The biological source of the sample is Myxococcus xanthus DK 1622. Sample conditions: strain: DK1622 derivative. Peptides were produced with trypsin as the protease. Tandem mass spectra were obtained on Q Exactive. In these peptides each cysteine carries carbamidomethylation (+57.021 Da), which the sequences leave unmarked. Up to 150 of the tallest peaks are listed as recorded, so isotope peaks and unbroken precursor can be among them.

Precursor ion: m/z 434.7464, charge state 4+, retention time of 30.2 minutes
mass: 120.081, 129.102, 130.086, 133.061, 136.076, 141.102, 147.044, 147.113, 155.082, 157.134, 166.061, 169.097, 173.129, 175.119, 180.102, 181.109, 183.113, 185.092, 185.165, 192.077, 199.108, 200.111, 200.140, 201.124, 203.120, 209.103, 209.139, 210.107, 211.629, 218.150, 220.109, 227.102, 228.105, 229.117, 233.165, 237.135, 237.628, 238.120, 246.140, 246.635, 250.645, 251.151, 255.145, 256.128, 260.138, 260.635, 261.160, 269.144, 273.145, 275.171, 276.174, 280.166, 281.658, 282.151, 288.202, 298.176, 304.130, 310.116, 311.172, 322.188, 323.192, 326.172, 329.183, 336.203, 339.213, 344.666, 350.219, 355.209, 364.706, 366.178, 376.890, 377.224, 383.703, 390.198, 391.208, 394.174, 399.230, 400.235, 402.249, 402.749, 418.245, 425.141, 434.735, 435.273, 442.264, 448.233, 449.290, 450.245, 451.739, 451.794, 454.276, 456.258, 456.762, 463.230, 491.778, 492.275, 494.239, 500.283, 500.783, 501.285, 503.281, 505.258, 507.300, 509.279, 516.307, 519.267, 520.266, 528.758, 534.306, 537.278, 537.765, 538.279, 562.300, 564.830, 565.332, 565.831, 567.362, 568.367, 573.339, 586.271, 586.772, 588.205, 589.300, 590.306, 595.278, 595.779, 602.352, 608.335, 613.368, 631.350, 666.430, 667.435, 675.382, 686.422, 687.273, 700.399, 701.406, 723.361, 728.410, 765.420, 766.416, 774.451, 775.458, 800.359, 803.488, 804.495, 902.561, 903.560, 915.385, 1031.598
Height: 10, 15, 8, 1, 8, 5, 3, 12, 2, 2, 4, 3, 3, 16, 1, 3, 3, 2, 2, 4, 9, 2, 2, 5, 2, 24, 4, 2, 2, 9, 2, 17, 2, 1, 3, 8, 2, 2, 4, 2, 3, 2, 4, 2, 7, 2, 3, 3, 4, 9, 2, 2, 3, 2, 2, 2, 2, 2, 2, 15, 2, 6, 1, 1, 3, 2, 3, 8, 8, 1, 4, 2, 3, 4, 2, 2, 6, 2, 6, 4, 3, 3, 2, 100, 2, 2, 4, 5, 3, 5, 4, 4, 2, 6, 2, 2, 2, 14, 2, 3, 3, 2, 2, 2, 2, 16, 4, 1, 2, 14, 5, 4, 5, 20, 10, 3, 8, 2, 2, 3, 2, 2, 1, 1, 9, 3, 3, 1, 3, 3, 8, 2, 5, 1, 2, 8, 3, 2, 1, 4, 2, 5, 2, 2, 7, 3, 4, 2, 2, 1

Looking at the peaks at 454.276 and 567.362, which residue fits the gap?
gap=113.086; residue=leucine or isoleucine (L/I); residue mass=113.084

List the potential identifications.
{"AHLQSAPEVHVLVHAK": "confident"}

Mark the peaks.
b2 (209.10), y10^2 (564.83), b5-H2O (519.27), y1-H2O (129.10), b3 (322.19), b5 (537.28), y1 (147.11), y10^2 13C (565.33), y2 (218.15), y1-NH3 (130.09), y5 (567.36), y6 (666.43), y3 (355.21), y7 (803.49), b5-H2O^2 (260.14), y7^2 (402.25), internal-PEVH (463.23), internal-PEV (326.17), y2-NH3 (201.12), internal-PEVHV (562.30), b4 (450.25), internal-PEVHVL (675.38), y4 (454.28), y10^3 (376.89), b5 13C (538.28), internal-VHVL (449.29), y7^2 13C (402.75), b5-H2O 13C (520.27), y8 (902.56), internal-HVL (350.22), a2 (181.11), b5^2 (269.14), y10^2 13C2 (565.83), y7 13C (804.50), y9-H2O^2 (507.30), internal-SAP (256.13), y5 13C (568.37), y6 13C (667.44), b3 13C (323.19), b2 13C (210.11), y9^2 (516.31), internal-LQS-H2O (311.17), y10^3 13C (377.22), y2-H2O (200.14), internal-SAP-H2O (238.12), y8 13C (903.56), internal-LQS (329.18), internal-VHV (336.20), y9 (1031.60), internal-EVH (366.18)

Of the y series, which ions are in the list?
y1, y2, y3, y4, y5, y6, y7, y8, y9 and y10.

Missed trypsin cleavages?
It has none.